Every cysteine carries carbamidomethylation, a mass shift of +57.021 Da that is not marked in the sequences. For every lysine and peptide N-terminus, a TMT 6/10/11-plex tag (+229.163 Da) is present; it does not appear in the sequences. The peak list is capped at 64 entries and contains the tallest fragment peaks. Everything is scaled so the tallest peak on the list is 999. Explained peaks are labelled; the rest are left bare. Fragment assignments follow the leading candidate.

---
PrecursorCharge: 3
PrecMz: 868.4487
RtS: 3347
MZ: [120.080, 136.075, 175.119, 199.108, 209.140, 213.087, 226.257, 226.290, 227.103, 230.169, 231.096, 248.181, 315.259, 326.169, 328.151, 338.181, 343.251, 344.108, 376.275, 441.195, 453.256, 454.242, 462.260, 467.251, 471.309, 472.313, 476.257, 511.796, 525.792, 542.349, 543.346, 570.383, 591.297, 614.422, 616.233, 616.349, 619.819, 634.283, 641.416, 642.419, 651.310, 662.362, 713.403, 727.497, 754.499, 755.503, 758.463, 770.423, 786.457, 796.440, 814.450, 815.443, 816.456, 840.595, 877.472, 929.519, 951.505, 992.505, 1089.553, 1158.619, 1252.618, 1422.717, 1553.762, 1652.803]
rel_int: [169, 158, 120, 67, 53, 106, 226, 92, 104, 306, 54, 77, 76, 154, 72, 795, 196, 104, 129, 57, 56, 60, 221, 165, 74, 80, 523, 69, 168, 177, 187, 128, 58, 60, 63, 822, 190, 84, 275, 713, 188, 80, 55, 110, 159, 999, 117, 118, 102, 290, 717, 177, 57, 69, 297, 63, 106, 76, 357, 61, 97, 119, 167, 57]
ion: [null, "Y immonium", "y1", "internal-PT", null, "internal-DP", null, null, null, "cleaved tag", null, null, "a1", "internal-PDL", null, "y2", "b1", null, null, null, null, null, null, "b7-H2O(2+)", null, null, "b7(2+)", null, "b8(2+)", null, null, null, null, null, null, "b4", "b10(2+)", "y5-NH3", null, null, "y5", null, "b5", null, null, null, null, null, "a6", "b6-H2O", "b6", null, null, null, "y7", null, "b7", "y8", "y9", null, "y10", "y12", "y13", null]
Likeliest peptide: LGTDPTHVMGLYPDLLPTDYR, 0.99
Mods: only the fixed ones; Molecular formula: C115[13C]4H184N27[15N]O35S; Calculated mass: 2602.3304 Da; Precursor mass error: -2.4 ppm; Intensity explained: 55%; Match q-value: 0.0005; Source protein: Vam6/Vps39-like protein (VPS39, Q96JC1); Position in protein: 372-392; Taxon: Homo sapiens; Precursor neutral mass: 2602.324 Da; Order not fixed by the main ion series: G2-D4, P17-D19

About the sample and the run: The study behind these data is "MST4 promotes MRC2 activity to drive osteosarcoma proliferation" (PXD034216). Organism(s): Homo sapiens. Conditions of this sample: strain: SaOS-2; material: osteosarcoma cells; tmt mix: MST4 overexpression and empty vector control, three replicates each. Enzyme: trypsin. Acquisition: HCD on Orbitrap Fusion.